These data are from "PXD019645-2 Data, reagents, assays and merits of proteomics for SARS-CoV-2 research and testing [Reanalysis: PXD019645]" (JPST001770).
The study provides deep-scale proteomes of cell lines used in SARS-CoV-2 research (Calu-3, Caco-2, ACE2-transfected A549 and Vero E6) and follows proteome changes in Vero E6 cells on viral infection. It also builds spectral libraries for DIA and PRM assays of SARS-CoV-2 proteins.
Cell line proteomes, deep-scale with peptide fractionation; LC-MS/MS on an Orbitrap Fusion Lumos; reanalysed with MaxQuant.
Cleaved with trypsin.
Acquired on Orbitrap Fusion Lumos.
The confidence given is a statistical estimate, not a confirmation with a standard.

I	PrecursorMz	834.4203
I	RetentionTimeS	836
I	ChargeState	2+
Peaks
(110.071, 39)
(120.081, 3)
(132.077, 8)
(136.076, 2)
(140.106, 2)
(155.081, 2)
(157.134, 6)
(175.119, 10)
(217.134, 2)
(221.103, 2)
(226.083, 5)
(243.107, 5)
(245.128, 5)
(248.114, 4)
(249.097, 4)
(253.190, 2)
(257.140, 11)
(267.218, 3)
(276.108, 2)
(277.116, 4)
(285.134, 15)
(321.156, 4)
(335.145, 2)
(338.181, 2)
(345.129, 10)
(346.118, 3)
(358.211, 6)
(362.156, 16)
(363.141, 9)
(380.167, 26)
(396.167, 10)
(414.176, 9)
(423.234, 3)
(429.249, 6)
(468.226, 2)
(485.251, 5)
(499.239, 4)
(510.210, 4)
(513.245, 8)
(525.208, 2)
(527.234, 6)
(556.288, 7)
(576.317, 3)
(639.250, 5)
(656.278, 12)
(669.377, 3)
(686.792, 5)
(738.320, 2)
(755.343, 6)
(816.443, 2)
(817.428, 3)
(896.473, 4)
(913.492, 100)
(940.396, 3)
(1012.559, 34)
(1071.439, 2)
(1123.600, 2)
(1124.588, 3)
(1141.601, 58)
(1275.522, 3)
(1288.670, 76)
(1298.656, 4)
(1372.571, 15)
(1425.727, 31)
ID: NQHFEVPFIAFYR [0.99]
PTMs: none
Chemical formula: C81H110N20O19
Calculated mass: 1666.8256 Da
Precursor mass error: +0.3 ppm
Matched intensity: 85%
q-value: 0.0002
Order not shown by the fragments: N1-Q2
What each peak is: y1 175.119, y2 338.181, y3 485.251, y4 556.288, y5 669.377, y6 816.443, y7 913.492, y8 1012.559, y9 1141.601, y10 1288.670, y11 1425.727, b2 243.107, b3 380.167, b4 527.234, b5 656.278, b6 755.343, y2-NH3 321.156, y3-NH3 468.226, y9-H2O 1123.600, b2-NH3 226.083, b3-H2O 362.156, b3-NH3 363.141, b4-NH3 510.210, b5-NH3 639.250, b6-NH3 738.320, a4 499.239, int(PF-CO) 217.134, int(PF) 245.128, int(HF-CO) 257.140, int(FE) 277.116, int(HF) 285.134, int(PFI) 358.211, int(HFE-H2O) 396.167, int(HFE) 414.176, int(PFIA) 429.249, int(HFEV) 513.245, int(PFIAF) 576.317, imm H 110.071, imm F 120.081, imm Y 136.076